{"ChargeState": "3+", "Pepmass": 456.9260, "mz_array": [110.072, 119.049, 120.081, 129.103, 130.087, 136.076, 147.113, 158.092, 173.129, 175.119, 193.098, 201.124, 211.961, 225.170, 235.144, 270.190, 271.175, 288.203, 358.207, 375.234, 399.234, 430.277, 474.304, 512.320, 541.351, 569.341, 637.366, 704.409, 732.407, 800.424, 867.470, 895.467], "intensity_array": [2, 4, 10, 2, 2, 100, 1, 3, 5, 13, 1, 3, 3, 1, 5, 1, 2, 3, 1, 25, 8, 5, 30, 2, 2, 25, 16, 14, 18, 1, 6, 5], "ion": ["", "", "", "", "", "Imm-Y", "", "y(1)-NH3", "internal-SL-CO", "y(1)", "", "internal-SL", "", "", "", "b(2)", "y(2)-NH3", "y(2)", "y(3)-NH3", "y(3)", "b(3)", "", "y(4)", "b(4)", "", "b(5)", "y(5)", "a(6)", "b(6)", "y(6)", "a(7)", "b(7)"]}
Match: RLELGYYVSLR (near certain)
Calculated monoisotopic mass: 1367.7561 Da; Error: +0.0 ppm; Explained intensity: 88%; Cleavages seen: 9 of 10; Protein's organism: Bacillus subtilis; Precursor neutral mass: 1367.756 Da; Order not shown by the fragments: R1-L2

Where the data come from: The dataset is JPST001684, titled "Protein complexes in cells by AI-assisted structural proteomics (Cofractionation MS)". The analysed material came from Bacillus subtilis subsp. subtilis str. 168. Conditions of this sample: strain: 168. The digesting enzyme was trypsin. Data acquired on Q Exactive.